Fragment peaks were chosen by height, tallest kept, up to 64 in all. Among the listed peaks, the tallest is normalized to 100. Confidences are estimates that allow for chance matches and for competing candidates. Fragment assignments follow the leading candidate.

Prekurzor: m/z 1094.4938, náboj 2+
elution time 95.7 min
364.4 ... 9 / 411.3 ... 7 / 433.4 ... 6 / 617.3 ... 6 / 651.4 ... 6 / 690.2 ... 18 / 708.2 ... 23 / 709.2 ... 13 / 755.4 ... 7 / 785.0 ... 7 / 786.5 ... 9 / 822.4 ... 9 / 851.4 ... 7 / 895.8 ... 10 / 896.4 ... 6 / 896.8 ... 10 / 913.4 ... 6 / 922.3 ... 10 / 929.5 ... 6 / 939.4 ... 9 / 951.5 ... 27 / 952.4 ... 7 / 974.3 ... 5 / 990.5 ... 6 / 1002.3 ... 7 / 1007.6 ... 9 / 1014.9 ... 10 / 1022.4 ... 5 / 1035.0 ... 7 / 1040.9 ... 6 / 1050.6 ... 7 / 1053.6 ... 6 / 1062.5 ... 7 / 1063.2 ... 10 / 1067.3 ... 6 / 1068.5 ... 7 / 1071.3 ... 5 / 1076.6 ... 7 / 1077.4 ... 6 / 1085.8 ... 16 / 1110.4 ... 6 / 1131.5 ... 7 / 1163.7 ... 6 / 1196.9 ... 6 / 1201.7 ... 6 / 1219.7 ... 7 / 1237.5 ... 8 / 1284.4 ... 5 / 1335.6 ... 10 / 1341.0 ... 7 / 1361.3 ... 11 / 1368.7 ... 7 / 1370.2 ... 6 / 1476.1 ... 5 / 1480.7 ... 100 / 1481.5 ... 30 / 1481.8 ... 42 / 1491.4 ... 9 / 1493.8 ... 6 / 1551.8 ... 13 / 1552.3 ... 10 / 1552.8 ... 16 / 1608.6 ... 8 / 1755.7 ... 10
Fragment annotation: 690.2 -> b7-H2O, 708.2 -> b7, 709.2 -> b7 isotope, 822.4 -> y8, 951.5 -> y9, 1050.6 -> y10, 1237.5 -> b12, 1480.7 -> y14, 1551.8 -> y15, 1755.7 -> y17
Proposed peptides:
* LDGM[Oxidation]GFAPFGEVEGDGM[Oxidation]TVVK (90%)
PTMs: oxidation on M4 and oxidation on M17
Elemental formula: C95H146N22O33S2
Calculated monoisotopic mass: 2186.9864 Da
Precursor mass error: -6.1 ppm
Bonds covered: 6 of 20
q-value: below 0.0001
Protein: peptidylprolyl isomerase (AB1Y20_004552, A0AB34IYF0)
Protein positions: 129-149
Taxon: Prymnesium parvum
Residues whose order the peaks leave open: L1-M4, G5-F6, P8-E11, G14-K21

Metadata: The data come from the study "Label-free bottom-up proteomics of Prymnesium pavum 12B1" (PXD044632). The sample was sourced from Prymnesium parvum. Conditions of this sample: strain: 12B1; material: lyophilized cell pellet; extract: tryptic peptides (urea/SDS lysate). Enzyme used for proteolysis: trypsin. The spectra come from Orbitrap Fusion, and fragmentation was by CID. Fragment masses are of low resolution, good to about 0.5 m/z.